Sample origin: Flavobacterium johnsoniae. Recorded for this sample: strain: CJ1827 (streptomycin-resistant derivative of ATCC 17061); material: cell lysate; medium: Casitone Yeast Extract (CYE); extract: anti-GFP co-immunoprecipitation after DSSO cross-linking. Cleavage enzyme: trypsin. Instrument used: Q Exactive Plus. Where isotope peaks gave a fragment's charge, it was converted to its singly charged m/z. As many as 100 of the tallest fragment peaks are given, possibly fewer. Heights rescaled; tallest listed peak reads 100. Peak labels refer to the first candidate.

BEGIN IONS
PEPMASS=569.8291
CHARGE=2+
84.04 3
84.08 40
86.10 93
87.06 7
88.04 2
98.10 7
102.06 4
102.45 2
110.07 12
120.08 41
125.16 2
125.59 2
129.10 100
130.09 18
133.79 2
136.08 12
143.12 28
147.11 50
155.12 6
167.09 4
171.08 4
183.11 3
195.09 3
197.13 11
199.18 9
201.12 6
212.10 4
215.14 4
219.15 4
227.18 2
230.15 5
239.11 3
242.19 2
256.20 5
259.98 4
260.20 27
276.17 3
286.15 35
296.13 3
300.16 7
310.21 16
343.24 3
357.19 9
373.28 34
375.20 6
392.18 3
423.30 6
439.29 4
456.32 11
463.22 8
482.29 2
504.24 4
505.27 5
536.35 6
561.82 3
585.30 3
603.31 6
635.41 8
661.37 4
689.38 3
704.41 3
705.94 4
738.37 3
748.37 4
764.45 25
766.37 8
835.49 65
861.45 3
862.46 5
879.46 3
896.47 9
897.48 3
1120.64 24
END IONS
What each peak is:
  84.04 immonium E-H2O
  84.08 immonium K-NH3
  86.10 immonium L/I
  102.06 immonium E
  120.08 immonium F
  129.10 y1-H2O+
  130.09 y1-NH3+
  136.08 immonium Y
  147.11 y1+
  199.18 IL-CO internal
  227.18 IL internal
  242.19 y2-H2O+
  260.20 y2+
  276.17 a2+
  286.15 b2-H2O+
  300.16 AEV internal
  357.19 b3-H2O+
  373.28 y3+
  375.20 b3+
  392.18 EVY internal
  463.22 AEVY internal
  482.29 y8++
  504.24 b4+
  505.27 EVYI internal
  536.35 y4+
  585.30 b5-H2O+
  603.31 b5+
  635.41 y5+
  748.37 b6-H2O+
  764.45 y6+
  766.37 b6+
  835.49 y7+
  861.45 b7-H2O+
  879.46 b7+
Plausible peptides:
1) (fo)-FKAEVYILK (90%)
Calculated mass: 1137.6434 Da; Bonds covered: 8 of 8; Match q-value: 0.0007; Species: Flavobacterium johnsoniae; Order not shown by the fragments: none